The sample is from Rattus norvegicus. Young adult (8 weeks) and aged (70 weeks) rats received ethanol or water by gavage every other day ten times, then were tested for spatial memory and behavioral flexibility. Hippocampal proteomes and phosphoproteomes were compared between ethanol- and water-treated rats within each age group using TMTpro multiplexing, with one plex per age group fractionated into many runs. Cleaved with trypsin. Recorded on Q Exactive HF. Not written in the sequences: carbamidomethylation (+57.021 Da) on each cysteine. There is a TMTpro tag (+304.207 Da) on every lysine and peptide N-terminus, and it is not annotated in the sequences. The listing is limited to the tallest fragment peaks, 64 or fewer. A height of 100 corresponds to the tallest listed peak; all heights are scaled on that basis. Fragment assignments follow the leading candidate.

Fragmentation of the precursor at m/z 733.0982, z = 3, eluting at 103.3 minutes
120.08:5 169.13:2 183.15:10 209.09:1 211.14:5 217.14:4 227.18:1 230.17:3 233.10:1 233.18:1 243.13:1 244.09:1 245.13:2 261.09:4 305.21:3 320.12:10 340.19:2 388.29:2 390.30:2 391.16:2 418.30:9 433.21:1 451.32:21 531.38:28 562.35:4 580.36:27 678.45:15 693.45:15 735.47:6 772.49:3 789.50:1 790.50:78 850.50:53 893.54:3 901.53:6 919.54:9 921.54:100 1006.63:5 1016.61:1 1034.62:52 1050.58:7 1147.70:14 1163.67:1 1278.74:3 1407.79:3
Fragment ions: 120.08 imm(F), 183.15 internal PL-CO, 211.14 internal PL, 217.14 internal LM-CO, 227.18 internal LL, 233.10 internal ME-CO, 243.13 internal LE, 244.09 internal GDA, 245.13 internal LM, 261.09 internal ME, 305.21 tag ion, 320.12 internal FGD, 340.19 internal EPL, 390.30 a1, 391.16 internal FGDA, 418.30 b1, 433.21 internal IFGD, 451.32 y1, 531.38 b2, 562.35 y2-H2O, 580.36 y2, 678.45 b3, 693.45 y3, 735.47 b4, 772.49 y4-H2O, 790.50 y4, 850.50 b5, 893.54 a6, 901.53 y5-H2O, 919.54 y5, 921.54 b6, 1006.63 a7, 1016.61 b7-H2O, 1034.62 b7, 1050.58 y6, 1147.70 b8, 1163.67 y7, 1278.74 b9, 1407.79 b10
Matches:
1. LIFGDALLMEPLEK, near certain, 99%
Modified residues: only the fixed ones
Chemical formula: C90[13C]14H171N17[15N]4O27S
Calculated mass: 2196.2725 Da
Precursor error: +0.1 ppm
Explained intensity: 98%
Cleavages seen: 13 of 13
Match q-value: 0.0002
Observed mass: 2196.273 Da